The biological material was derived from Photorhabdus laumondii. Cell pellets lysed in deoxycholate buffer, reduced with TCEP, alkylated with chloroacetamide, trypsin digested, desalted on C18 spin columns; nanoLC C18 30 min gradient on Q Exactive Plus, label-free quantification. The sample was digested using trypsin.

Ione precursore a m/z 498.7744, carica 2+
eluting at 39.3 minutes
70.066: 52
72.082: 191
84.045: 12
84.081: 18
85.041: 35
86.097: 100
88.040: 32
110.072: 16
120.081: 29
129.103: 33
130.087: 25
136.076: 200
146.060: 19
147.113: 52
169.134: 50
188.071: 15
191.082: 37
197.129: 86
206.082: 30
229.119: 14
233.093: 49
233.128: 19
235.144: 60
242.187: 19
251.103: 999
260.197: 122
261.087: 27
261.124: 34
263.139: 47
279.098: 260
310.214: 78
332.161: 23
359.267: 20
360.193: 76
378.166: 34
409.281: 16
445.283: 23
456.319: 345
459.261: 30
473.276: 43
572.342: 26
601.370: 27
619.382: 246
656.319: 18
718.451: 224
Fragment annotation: 147.113: y1 | 260.197: y2 | 359.267: y3 | 456.319: y4 | 619.382: y5 | 718.451: y6 | 279.098: b2 | 378.166: b3 | 129.103: y1-18 | 130.087: y1-17 | 242.187: y2-18 | 261.087: b2-18 | 88.040: a1 | 251.103: a2 | 169.134: internal-PV-28 | 197.129: internal-PV | 233.128: internal-YP-28 | 235.144: internal-YV-28 | 261.124: internal-YP | 263.139: internal-YV | 310.214: internal-PVL | 360.193: internal-VYP | 459.261: internal-VYPV | 473.276: internal-YPVL | 70.066: immonium P | 72.082: immonium V | 84.081: immonium K-17 | 86.097: immonium L/I | 136.076: immonium Y
Putative peptide: DYVYPVLK - confident
Calculated mass: 995.5328 Da | Explained intensity: 90% | Bonds covered: 6 of 7 | From protein: Argininosuccinate synthase (argG, Q7MYD8) | Species: Photorhabdus laumondii | Residues the ladder does not order: D1-Y2